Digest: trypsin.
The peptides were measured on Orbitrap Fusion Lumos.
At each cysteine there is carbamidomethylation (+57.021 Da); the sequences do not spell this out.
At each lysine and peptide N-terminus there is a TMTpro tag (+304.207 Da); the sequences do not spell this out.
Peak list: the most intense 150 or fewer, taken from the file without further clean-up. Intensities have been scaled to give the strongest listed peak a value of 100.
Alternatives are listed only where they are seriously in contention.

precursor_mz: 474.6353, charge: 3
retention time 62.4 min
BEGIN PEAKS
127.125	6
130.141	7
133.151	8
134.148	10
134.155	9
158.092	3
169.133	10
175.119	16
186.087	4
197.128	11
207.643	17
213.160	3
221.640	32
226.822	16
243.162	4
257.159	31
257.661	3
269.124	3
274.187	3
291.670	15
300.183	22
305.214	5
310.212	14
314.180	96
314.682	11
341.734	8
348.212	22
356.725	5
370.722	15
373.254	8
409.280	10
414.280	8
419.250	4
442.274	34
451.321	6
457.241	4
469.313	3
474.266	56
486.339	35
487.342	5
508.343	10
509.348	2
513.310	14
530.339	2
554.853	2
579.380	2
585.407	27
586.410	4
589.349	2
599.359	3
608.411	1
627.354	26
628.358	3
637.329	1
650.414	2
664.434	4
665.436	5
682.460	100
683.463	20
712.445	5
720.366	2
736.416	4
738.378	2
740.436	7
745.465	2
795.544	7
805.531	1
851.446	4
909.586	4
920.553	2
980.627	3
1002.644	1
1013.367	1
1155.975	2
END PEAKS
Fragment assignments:
- 175.119: y(1) +R
- 274.187: y(2) +V
- 373.254: y(3) +V
- 486.339: y(4) +L
- 585.407: y(5) +V
- 682.460: y(6) +P
- 341.734: y(6)^2
- 795.544: y(7) +L
- 909.586: y(8) +N
- 980.627: y(9) +A
- 442.274: b(1) +H
- 221.640: b(1)^2
- 513.310: b(2) +A
- 257.159: b(2)^2
- 627.354: b(3) +N
- 314.180: b(3)^2
- 740.436: b(4) +L
- 370.722: b(4)^2
- 419.250: b(5)^2 +P
- 158.092: y(1)-17
- 469.313: y(4)-17
- 665.436: y(6)-17
- 414.280: a(1)
- 599.359: a(3)
- 712.445: a(4)
- 169.133: int PV-28
- 186.087: int AN
- 197.128: int PV
- 213.160: int VL
- 310.212: int LPV
- 409.280: int PVLV
- 305.214: intact tag
- 127.125: reporter ion
- 130.141: reporter ion
- 133.151: reporter ion
- 134.148: reporter ion
- 134.155: reporter ion
- 257.661: b(2)^2+i
- 314.682: b(3)^2+i
- 487.342: y(4)+i
- 586.410: y(5)+i
- 628.358: b(3)+i
- 683.463: y(6)+i
Best hit: HANLPVLVVR, 0.99
Modified residues: only the fixed ones
Molecular formula: C59[13C]7H113N17[15N]2O15
Precursor error: +0.1 ppm
Bonds covered: 9 of 9
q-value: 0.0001
Measured neutral mass: 1420.884 Da
Residues the ladder does not order: none